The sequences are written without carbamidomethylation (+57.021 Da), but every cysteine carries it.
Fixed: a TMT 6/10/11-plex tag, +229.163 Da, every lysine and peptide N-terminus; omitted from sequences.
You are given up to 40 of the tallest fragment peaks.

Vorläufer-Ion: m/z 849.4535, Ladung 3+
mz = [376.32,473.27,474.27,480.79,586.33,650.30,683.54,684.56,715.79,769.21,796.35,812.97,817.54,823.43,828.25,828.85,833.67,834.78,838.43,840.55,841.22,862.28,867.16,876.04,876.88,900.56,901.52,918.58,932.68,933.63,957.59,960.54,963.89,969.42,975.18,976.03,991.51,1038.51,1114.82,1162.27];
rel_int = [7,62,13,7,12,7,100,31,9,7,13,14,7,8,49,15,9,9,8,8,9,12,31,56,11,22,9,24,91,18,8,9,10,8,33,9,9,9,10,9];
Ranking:
#1 IQDWQSM(+15.99)YQSTHIPIPK (confidence 99%)
Modified residues: oxidation on M7; Molecular formula: C110[13C]8H182N26[15N]2O32S; Precursor error: -0.7 ppm; Matched intensity: 59%; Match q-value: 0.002; Source protein: WASH complex subunit 5 (WASHC5, Q12768); Location: 794-810; Protein's organism: Homo sapiens
What each peak is: y1 = 376.32; y2 = 473.27; y2 iso1 = 474.27; y3 or b3 = 586.33; y4 = 683.54; y4 iso1 = 684.56; y5 = 796.35; b12-H2O++ = 867.16; b12++ = 876.04; b5 = 900.56; b5 iso1 = 901.52; b13++ = 932.68; b6-H2O = 969.42; y15++ = 1038.51

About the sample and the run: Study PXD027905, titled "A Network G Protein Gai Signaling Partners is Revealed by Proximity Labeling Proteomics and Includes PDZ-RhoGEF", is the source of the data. The sample material stems from Homo sapiens. The digest was prepared with trypsin. Instrument: Orbitrap Fusion; fragmentation: CID. Fragment masses are of low resolution, good to about 0.5 m/z.